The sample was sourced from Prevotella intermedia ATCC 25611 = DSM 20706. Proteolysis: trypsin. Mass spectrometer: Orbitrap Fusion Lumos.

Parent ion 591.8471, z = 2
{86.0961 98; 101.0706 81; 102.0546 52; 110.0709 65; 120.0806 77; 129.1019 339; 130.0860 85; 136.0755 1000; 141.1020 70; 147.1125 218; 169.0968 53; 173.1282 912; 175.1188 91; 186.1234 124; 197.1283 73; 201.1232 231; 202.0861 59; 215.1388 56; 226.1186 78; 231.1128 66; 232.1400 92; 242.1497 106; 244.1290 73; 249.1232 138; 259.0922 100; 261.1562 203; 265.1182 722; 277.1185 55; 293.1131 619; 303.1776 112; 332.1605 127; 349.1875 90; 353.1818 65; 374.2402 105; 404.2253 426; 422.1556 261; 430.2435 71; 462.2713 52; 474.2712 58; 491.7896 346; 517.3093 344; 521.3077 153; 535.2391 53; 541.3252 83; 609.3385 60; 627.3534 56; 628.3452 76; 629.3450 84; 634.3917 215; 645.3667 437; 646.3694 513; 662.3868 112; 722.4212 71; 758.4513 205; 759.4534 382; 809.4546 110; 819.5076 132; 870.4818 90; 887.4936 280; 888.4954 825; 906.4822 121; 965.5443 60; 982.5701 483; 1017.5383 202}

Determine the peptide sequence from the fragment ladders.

For precursor m/z 591.8471 and charge 2+: neutral mass 1181.680 Da.

y ions, from the C-terminus, starting at water plus a proton (19.018):
y1 147.1125: +128.0947 = K
y2 261.1562: +114.0437 = N
y3 374.2402: +113.0840 = L/I
y4 521.3077: +147.0675 = F
y5 634.3917: +113.0840 = L/I
y6 819.5076: +185.1159 = K(+57.02)
y7 982.5701: +163.0625 = Y
Last y -> MH+ (whole peptide): 200.12 = a mass that would fit L/I + S, or T + V

b series | from N-terminus | start H+ (1.007):
b2 201.1232: +200.1159 = a mass that would fit L/I + S, or T + V
b? 662.3868: +461.2636 = a gap (residues unknown)
b? 809.4546: +147.0678 = F
End of the b ladder to MH+ - H2O: 355.22 = a gap (residues unknown)

The steps fix [gap 200.1159]YK[Carbamidomethyl]LFLNK, where a mass stands for residues that they leave open. Leu and Ile weigh the same, so both are written L.

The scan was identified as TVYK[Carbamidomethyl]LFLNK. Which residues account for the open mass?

200.1159: TV, 200.116 by calculation
Total: 1181.681 Da calculated, 1181.680 Da from the precursor.

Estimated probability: 0.90
Peak annotations: {"y1": 147.11, "y2": 261.16, "y3": 374.24, "y4": 521.31, "y5": 634.39, "y6": 819.51, "y7": 982.57, "y7 2+": 491.79, "y8 2+": 541.33, "b2": 201.12, "b5": 662.39, "b6": 809.45, "y1-H2O": 129.10, "y1-NH3": 130.09, "y2-NH3": 244.13, "y7-NH3": 965.54, "b5-NH3": 645.37, "a2": 173.13, "YK[Carbamidomethyl] internal": 349.19, "YK[Carbamidomethyl]L internal": 462.27, "YK[Carbamidomethyl]LF internal": 609.34, "immonium L/I": 86.10, "immonium F": 120.08, "immonium Y": 136.08}